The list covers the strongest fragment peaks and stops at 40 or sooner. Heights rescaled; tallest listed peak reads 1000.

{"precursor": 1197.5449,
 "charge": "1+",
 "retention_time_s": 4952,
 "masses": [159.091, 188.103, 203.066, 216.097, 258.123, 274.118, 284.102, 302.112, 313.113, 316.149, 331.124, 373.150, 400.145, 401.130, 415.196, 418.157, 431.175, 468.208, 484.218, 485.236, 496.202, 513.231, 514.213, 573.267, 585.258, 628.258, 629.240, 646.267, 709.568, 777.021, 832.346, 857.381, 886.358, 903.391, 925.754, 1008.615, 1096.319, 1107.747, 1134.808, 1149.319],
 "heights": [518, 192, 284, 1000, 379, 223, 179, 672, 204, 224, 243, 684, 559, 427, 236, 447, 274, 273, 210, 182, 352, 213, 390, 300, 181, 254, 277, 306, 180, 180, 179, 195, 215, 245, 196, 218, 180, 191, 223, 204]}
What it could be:
- NTDSLDWALY	99%
Molecular formula: C54H76N12O19 | Precursor error: +2.2 ppm | Bonds covered: 6 of 9 | Protein match: Complement component 1 Q subcomponent-binding protein, mitochondrial (C1QBP, Q07021) | Residues: 227-236 | Taxon: Homo sapiens | Measured neutral mass: 1196.538 Da | Residues the ladder does not order: N1-T2, L5-D6, L9-Y10
Identified fragments:
216.097 b2
331.124 b3
418.157 b4
646.267 b6
832.346 b7
903.391 b8
513.231 b5-18
514.213 b5-17
628.258 b6-18
629.240 b6-17
886.358 b8-17
188.103 a2
316.149 internal-DSL
373.150 internal-DWA
415.196 internal-LDW
431.175 internal-DSLD
159.091 imm W

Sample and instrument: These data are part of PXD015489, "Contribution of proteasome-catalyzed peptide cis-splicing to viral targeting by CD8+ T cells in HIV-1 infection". The sample was obtained from Homo sapiens. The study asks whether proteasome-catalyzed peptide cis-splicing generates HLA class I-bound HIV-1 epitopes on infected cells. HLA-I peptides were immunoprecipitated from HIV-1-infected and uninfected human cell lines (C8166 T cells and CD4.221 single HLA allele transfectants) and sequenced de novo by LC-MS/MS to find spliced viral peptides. The sample: strain: C8166; material: T cell line cells; treatment: HIV-1 IIIB infection; extract: HLA class I-bound peptides (W6/32 immunoprecipitation). The peptides were analyzed without enzymatic digestion. Acquisition was done on Orbitrap Fusion Lumos.